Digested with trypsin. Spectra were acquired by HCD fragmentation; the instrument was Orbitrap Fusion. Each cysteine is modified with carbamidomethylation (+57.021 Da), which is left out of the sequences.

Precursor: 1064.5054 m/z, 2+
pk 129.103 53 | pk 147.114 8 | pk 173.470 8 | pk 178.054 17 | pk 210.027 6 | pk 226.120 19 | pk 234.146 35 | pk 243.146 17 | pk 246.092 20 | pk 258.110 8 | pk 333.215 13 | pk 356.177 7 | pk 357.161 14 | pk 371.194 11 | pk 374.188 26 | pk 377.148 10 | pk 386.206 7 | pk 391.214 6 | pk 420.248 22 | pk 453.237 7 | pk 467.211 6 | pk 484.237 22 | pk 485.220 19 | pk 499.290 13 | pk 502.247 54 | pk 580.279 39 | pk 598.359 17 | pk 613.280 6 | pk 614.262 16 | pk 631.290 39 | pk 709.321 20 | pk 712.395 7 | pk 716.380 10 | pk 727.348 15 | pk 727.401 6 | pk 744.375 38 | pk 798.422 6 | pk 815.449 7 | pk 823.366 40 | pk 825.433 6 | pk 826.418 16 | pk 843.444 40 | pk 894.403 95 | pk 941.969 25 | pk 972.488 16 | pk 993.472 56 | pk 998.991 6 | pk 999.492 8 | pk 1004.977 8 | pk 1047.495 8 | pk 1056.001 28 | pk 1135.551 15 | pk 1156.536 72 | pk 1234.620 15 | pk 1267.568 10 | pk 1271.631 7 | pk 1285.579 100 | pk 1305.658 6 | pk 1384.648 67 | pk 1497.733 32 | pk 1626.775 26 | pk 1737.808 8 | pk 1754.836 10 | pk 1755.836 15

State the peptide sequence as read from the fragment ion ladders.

Precursor: m/z 1064.5054; charge: 2+; neutral mass: 2126.996 Da.

y ions read from the C-terminal end; the starting point is water plus a proton (19.018):
y1 147.114: +128.096 = K
y2 234.146: +87.032 = S
y3 333.215: +99.069 = V
y4 420.248: +87.033 = S
y5 580.279: +160.031 = C(+57.02)
y6 709.321: +129.042 = E
y7 823.366: +114.045 = N
y8 894.403: +71.037 = A
y9 993.472: +99.069 = V
y10 1156.536: +163.064 = Y
y11 1285.579: +129.043 = E
y12 1384.648: +99.069 = V
y13 1497.733: +113.085 = L/I
y14 1626.775: +129.042 = E
y15 1754.836: +128.061 = Q
Last y ion to whole peptide (MH+): 373.17 = unidentified residues

Here is the b series, read from the N-terminus and starting from a proton (1.007):
b2 246.092: +245.085 = a gap (could be M + N, in either order)
b3 374.188: +128.096 = K
b4 502.247: +128.059 = Q
b5 631.290: +129.043 = E
b6 744.375: +113.085 = L/I
b7 843.444: +99.069 = V
b8 972.488: +129.044 = E
b9 1135.551: +163.063 = Y
b10 1234.620: +99.069 = V
b11 1305.658: +71.038 = A

From these steps alone: {245.085}KQELVEYVANECSVSK. I and L are not distinguished.

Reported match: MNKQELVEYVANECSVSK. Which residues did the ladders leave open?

Gap 245.085 -> MN (245.083)
Peptide mass: 2126.998 Da (calculated).

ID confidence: 0.99
Peak identities:
  129.103 y(1)-H2O
  147.114 y(1)
  234.146 y(2)
  243.146 internal NK
  246.092 b(2)
  258.110 internal QE
  333.215 y(3)
  356.177 b(3)-H2O
  357.161 b(3)-NH3
  371.194 internal QEL
  374.188 b(3)
  386.206 internal KQE
  420.248 y(4)
  484.237 b(4)-H2O
  485.220 b(4)-NH3
  499.290 internal KQEL
  502.247 b(4)
  580.279 y(5)
  613.280 b(5)-H2O
  614.262 b(5)-NH3
  631.290 b(5)
  709.321 y(6)
  716.380 a(6)
  727.348 b(6)-NH3
  744.375 b(6)
  815.449 a(7)
  823.366 y(7)
  825.433 b(7)-H2O
  826.418 b(7)-NH3
  843.444 b(7)
  894.403 y(8)
  941.969 y(16)++
  972.488 b(8)
  993.472 y(9)
  998.991 y(17)++
  999.492 y(17)++ isotope
  1056.001 precursor-NH3++
  1135.551 b(9)
  1156.536 y(10)
  1234.620 b(10)
  1267.568 y(11)-H2O
  1285.579 y(11)
  1305.658 b(11)
  1384.648 y(12)
  1497.733 y(13)
  1626.775 y(14)
  1737.808 y(15)-NH3
  1754.836 y(15)
  1755.836 y(15) isotope